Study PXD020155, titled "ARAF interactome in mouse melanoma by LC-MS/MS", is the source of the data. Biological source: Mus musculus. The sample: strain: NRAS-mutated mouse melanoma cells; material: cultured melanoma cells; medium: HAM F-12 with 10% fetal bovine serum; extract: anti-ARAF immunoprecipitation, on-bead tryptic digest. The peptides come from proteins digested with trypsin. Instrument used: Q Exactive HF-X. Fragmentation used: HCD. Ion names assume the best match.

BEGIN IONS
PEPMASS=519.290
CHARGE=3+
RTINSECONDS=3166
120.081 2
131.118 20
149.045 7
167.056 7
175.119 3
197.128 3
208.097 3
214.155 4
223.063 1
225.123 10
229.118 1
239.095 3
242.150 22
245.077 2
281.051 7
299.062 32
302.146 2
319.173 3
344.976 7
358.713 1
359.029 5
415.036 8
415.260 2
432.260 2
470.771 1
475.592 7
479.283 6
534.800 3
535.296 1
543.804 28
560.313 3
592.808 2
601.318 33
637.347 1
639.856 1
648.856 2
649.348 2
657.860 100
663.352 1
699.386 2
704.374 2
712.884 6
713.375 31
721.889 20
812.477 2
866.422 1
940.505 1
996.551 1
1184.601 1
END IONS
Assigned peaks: y11²⁺ = 657.860 | y10²⁺ = 601.318 | y12-NH3²⁺ = 713.375 | y9²⁺ = 543.804 | b2 = 242.150 | y12²⁺ = 721.889 | b2-NH3 = 225.123 | y8²⁺ = 479.283 | y12-H2O²⁺ = 712.884 | a2 = 214.155 | y1 = 175.119 | y5 = 560.313 | y9-H2O²⁺ = 534.800 | y3 = 319.173 | y6-NH3 = 699.386 | y3-NH3 = 302.146 | y11-NH3²⁺ = 649.348 | y10-NH3²⁺ = 592.808 | y11-H2O²⁺ = 648.856 | y7-NH3 = 812.477 | DE internal = 245.077 | y4 = 432.260 | y10-NH3 = 1184.601 | y6²⁺ = 358.713 | y9-NH3²⁺ = 535.296 | y8-NH3²⁺ = 470.771 | ID internal = 229.118 | b8 = 996.551
First choice: LQIDEQLRQIGSR - 0.99
Monoisotopic mass: 1554.8478 Da; Explained intensity: 71%; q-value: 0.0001; From protein: Isoform A of RNA-binding protein FXR1 (Fxr1, Q61584-2); Taxon: Mus musculus; Precursor neutral mass: 1554.848 Da; Stretches of unproven order: Q6-L7, G11-S12